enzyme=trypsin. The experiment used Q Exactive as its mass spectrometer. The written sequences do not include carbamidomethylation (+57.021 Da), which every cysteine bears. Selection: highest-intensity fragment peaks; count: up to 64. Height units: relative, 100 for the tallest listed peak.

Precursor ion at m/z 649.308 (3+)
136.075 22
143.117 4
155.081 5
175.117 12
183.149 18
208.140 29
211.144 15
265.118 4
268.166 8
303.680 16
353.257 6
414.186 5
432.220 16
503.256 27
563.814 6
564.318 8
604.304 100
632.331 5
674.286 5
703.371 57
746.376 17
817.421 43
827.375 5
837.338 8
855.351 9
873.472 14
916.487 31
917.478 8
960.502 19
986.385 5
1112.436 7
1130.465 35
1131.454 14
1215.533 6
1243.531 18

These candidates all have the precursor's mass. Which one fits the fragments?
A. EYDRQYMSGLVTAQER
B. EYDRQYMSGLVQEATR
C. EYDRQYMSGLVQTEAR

EYDRQYMSGLVTAQER, choice A. Matches (b and y ions) = 11 for A, 9 for B and 9 for C.

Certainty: 99%
Ion assignments: y1 175.12 | y3 432.22 | y4 503.26 | y5 604.30 | y6 703.37 | y8 873.47 | y9 960.50 | b6 855.35 | b7 986.39 | b9 1130.47 | b10 1243.53 | b5-H2O 674.29 | b6-H2O 837.34 | b9-H2O 1112.44 | a2 265.12 | a10 1215.53 | Imm-Y 136.08